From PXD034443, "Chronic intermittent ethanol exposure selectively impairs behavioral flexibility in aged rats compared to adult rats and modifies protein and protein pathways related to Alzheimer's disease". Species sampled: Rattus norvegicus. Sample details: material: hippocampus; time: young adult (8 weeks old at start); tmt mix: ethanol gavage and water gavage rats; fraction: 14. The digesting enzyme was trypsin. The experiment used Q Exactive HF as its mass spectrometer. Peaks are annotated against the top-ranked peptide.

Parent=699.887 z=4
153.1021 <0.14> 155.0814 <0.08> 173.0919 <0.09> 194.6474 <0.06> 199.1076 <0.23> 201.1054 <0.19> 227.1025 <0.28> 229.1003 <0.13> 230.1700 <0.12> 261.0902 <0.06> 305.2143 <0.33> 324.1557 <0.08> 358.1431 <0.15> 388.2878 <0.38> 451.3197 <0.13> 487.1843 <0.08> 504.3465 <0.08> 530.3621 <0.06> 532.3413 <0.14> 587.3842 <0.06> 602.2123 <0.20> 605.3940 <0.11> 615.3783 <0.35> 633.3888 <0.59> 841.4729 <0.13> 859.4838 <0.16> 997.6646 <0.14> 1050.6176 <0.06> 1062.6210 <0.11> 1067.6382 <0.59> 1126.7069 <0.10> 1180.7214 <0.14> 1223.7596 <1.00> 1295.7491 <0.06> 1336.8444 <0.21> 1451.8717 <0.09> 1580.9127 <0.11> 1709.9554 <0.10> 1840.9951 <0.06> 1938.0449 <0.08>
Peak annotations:
  451.32 y1 +K[TMTpro]
  997.66 y3 +NK[TMTpro]
  1126.71 y4 +E
  1223.76 y5 +P
  1336.84 y6 +L
  1451.87 y7 +D
  1580.91 y8 +E
  1709.96 y9 +E
  1841.00 y10 +M
  1938.04 y11 +P
  633.39 b3 +EAK[TMTpro]
  859.48 b5 +PE
  615.38 b3-H2O
  841.47 b5-H2O
  173.09 a2
  605.39 a3
  199.11 internal PE-CO
  201.11 internal PM-CO
  227.10 internal PE
  229.10 internal PM
  261.09 internal ME
  324.16 internal PEP
  358.14 internal EPM
  487.18 internal EPME
  504.35 internal AK[TMTpro]
  530.36 internal K[TMTpro]P
  602.21 internal PMEED
  305.21 whole tag
Putative peptide: EAK[TMTpro]PEPMEEDLPENK[TMTpro]K[TMTpro], very high
Modifications: a TMTpro tag on K3, a TMTpro tag on K15 and a TMTpro tag on K16; Molecular formula: C104[13C]21H205N23[15N]6O39S; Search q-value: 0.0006; From protein: Stress-induced-phosphoprotein 1 (Stip1, O35814); Position in protein: 208-223; Species: Rattus norvegicus; Observed mass: 2795.519 Da